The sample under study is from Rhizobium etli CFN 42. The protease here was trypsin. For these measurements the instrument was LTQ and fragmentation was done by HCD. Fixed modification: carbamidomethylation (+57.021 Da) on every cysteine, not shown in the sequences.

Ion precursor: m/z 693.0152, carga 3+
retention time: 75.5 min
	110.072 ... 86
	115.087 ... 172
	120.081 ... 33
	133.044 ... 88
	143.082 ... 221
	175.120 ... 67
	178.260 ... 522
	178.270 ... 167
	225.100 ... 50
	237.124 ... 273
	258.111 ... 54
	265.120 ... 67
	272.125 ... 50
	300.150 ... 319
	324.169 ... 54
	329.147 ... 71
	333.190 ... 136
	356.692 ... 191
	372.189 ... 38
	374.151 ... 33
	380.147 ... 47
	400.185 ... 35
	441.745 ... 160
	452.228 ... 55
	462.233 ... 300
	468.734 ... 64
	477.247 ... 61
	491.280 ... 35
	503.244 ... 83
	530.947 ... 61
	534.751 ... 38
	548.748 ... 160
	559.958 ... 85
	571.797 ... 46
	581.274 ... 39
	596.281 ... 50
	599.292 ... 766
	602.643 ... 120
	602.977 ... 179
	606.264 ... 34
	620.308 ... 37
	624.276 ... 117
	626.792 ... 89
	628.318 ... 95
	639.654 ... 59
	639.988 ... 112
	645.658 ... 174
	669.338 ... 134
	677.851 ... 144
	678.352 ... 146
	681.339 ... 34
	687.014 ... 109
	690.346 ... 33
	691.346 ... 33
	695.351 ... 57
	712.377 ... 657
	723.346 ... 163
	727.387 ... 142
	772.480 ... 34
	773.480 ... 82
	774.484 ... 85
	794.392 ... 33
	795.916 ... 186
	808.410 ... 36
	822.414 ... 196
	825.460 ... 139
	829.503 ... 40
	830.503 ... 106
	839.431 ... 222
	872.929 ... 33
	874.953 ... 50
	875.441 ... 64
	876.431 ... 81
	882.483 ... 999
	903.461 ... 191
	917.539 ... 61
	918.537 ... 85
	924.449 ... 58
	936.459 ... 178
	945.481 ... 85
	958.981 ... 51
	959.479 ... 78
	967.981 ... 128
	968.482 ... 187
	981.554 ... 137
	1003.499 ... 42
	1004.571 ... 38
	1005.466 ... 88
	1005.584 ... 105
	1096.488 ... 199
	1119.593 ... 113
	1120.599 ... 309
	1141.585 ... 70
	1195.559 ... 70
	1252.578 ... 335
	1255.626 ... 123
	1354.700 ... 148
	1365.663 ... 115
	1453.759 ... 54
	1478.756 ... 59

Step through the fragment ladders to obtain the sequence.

Precursor at m/z 693.0152 and 3+, hence neutral mass 2076.024 Da.

The y-ion series, read from the C-terminus, with a start of 19.018 (water plus a proton):
y1 175.120: +156.102 = R
y3 333.190: +158.070 = a gap that fits A + S, or G + T (order open)
y4 462.233: +129.043 = E
y5 599.292: +137.059 = H
y6 712.377: +113.085 = L/I
y7 825.460: +113.083 = L/I
y8 882.483: +57.023 = G
y9 981.554: +99.071 = V
y10 1141.585: +160.031 = C(+57.02)
y11 1255.626: +114.041 = N
y12 1354.700: +99.074 = V
y13 1453.759: +99.059 = V
How far from the last y ion to MH+? 623.27 = an open gap

Start at 1.007 (a proton) and follow the b series from the N-terminus:
b2 143.082: +142.075 = tentatively A + A
b3 272.125: +129.043 = E
b4 329.147: +57.022 = G
b5 400.185: +71.038 = A
b7 624.276: +224.091 = a gap that fits H + S (order open)
b8 723.346: +99.070 = V
b9 822.414: +99.068 = V
b10 936.459: +114.045 = N
b11 1096.488: +160.029 = C(+57.02)
b12 1195.559: +99.071 = V
b13 1252.578: +57.019 = G
b14 1365.663: +113.085 = L/I
b15 1478.756: +113.093 = L/I

Putting the steps together: <gap 142.075>EGA<gap 224.091>VVNCVGLLHE<gap 158.070>R. This is not a full sequence. Each L may be isoleucine.

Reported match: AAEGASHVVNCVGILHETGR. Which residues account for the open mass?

AA weighs 142.074, for the gap of 142.075.
SH weighs 224.091, for the gap of 224.091.
TG weighs 158.069, for the gap of 158.070.
Whole peptide: calculated 2076.017 Da, measured 2076.024.

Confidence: very high, 99%
Peak labels:
175.120,y1
333.190,y3
462.233,y4
599.292,y5
300.150,y5 2+
712.377,y6
356.692,y6 2+
825.460,y7
882.483,y8
441.745,y8 2+
981.554,y9
491.280,y9 2+
1141.585,y10
1255.626,y11
628.318,y11 2+
1354.700,y12
677.851,y12 2+
1453.759,y13
727.387,y13 2+
795.916,y14 2+
839.431,y15 2+
874.953,y16 2+
903.461,y17 2+
602.643,y17 3+
967.981,y18 2+
645.658,y18 3+
1003.499,y19 2+
143.082,b2
272.125,b3
329.147,b4
400.185,b5
624.276,b7
723.346,b8
822.414,b9
936.459,b10
468.734,b10 2+
1096.488,b11
548.748,b11 2+
1195.559,b12
1252.578,b13
626.792,b13 2+
1365.663,b14
1478.756,b15
808.410,b16 2+
872.929,b17 2+
695.351,y6-NH3
669.338,y12-NH3 2+
958.981,y18-H2O 2+
606.264,b7-H2O
115.087,a2
372.189,a5
596.281,a7
687.014,prec-H2O 3+
225.100,internal SH
258.111,internal AEG
324.169,internal SHV
374.151,internal VNC
110.072,immonium H
133.044,immonium C(cam)
602.977,y17 3+ isotope
678.352,y12 2+ isotope
959.479,y18-H2O 2+ isotope
968.482,y18 2+ isotope